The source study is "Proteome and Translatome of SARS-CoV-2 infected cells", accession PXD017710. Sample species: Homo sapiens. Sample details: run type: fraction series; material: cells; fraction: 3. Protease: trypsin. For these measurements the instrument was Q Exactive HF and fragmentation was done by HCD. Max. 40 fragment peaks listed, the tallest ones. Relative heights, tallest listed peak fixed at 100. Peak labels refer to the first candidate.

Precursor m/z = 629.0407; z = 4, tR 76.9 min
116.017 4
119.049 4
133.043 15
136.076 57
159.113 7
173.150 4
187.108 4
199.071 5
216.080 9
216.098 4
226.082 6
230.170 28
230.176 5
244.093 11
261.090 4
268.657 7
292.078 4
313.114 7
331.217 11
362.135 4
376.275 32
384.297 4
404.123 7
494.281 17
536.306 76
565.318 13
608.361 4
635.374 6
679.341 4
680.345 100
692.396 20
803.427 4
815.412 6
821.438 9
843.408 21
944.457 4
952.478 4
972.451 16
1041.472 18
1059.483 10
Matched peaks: 376.275 is y(1) | 536.306 is y(2) | 268.657 is y(2)²⁺ | 635.374 is y(3) | 692.396 is y(4) | 821.438 is y(5) | 952.478 is y(6) | 331.217 is b(1) | 494.281 is b(2) | 565.318 is b(3) | 680.345 is b(4) | 843.408 is b(5) | 972.451 is b(6) | 1059.483 is b(7) | 803.427 is y(5)-H2O | 1041.472 is b(7)-H2O | 815.412 is a(5) | 944.457 is a(6) | 159.113 is internal SV-CO | 187.108 is internal SV | 216.098 is internal NE-CO | 226.082 is internal NE-H2O | 244.093 is internal NE | 261.090 is internal ME | 292.078 is internal C(+57.02)M | 404.123 is internal NEC(+57.02) | 133.043 is immonium C(cam) | 136.076 is immonium Y | 230.170 is cleaved tag
Likeliest peptide: (+229.16)-TYADYESVNEC(+57.02)MEGVC(+57.02)K(+229.16)
Estimated probability: 0.99
Mods: a TMT 6/10/11-plex tag on the N-terminus, carbamidomethylation on C11, carbamidomethylation on C16 and a TMT 6/10/11-plex tag on K17 | Precursor error: +0.4 ppm | Intensity explained: 91% | Backbone bonds with an ion: 13 of 16 | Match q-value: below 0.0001